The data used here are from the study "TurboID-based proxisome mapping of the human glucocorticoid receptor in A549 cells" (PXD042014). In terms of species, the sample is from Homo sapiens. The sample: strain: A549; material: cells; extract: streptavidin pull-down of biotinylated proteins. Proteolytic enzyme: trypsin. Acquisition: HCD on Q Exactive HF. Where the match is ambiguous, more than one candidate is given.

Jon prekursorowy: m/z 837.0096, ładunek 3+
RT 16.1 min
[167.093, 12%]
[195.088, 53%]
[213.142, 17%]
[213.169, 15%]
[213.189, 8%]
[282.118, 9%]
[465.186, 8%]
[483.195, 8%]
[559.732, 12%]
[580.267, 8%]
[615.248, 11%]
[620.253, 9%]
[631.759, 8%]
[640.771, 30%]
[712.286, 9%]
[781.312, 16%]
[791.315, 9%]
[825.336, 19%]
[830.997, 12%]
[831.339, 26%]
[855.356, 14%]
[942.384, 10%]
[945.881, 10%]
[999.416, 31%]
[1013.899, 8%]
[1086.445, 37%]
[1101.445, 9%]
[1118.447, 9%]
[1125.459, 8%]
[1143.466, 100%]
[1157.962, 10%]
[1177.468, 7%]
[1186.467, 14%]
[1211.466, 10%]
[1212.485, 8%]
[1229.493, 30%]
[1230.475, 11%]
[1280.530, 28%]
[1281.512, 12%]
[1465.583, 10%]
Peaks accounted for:
- 580.267: y_6
- 855.356: y_8 +GW[+31.9898]
- 942.384: y_9 +S
- 999.416: y_10 +G
- 1086.445: y_11 +S
- 1143.466: y_12 +G
- 1280.530: y_13 +H
- 640.771: y_13²⁺
- 1465.583: y_15 +GQ
- 1013.899: y_20²⁺
- 1157.962: y_24²⁺
- 1186.467: y_25²⁺ +G
- 791.315: y_25³⁺
- 195.088: b_2 +HG
- 282.118: b_3 +S
- 483.195: b_6 +GSG
- 620.253: b_7 +H
- 1101.445: b_12
- 1229.493: b_13 +Q
- 615.248: b_13²⁺
- 712.286: b_15²⁺ +HG
- 781.312: y_7-NH3
- 1125.459: y_12-H2O
- 631.759: y_13-H2O²⁺
- 1177.468: y_25-H2O²⁺
- 465.186: b_6-H2O
- 1211.466: b_13-H2O
- 1212.485: b_13-NH3
- 167.093: a_2
- 830.997: precursor-H2O³⁺
- 831.339: precursor-NH3³⁺
Assignment: HGSGSGHSSSYGQHGSGSGW[+31.9898]SSSSGR
Estimated probability: 0.90
Could also be: none close
Formula: C98H141N37O42
Calculated monoisotopic mass: 2508.0035 Da
Mass error: +1.4 ppm
Share of listed intensity explained: 83%
Backbone bonds with an ion: 14 of 25
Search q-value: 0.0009
Taxon: Homo sapiens
Observed mass: 2508.007 Da